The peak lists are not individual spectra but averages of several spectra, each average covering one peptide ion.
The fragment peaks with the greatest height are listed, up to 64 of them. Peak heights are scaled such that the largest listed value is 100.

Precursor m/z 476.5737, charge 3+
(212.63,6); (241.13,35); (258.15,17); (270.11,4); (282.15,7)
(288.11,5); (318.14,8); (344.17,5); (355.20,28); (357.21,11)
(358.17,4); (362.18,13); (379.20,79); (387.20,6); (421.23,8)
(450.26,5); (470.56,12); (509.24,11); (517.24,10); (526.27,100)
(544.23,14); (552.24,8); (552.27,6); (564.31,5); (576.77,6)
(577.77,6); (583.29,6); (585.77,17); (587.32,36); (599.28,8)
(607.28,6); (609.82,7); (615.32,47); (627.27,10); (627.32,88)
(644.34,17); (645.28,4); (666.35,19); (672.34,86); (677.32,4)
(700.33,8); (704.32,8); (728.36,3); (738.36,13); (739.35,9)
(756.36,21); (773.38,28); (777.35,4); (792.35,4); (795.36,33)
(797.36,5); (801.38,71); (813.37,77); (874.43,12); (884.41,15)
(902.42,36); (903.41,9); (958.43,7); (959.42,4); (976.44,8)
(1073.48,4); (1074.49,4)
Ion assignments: 241.13 (b2-NH3); 258.15 (b2); 270.11 (int GET-H2O); 288.11 (int GET); 318.14 (int PYG); 355.20 (b3); 358.17 (int PPY); 362.18 (y3-NH3); 379.20 (y3); 470.56 (p-H2O+++); 509.24 (y4-NH3); 526.27 (y4); 544.23 (int PPYGE); 576.77 (y10-H2O++); 585.77 (y10++); 587.32 (a5); 615.32 (b5); 627.32 (y5); 644.34 (a6); 645.28 (int PPYGET); 672.34 (b6); 756.36 (y6); 773.38 (a7); 795.36 (y7-H2O); 801.38 (b7); 813.37 (y7); 874.43 (a8); 884.41 (b8-H2O); 902.42 (b8); 903.41 (b8 13C); 958.43 (y8-H2O); 959.42 (y8-NH3); 976.44 (y8); 1073.48 (y9); 1074.49 (y9 13C)
Peptide call: TRPPYGETFFGR
Posterior probability: 0.99
Modified residues: none | Chemical formula: C66H94N18O18 | Theoretical neutral mass: 1426.6993 Da | Explained intensity: 83% | Cleavages seen: 8 of 11 | Order not fixed by the main ion series: T1-R2, F10-R12

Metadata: Species: Zea mays. The experiment used CID for fragmentation.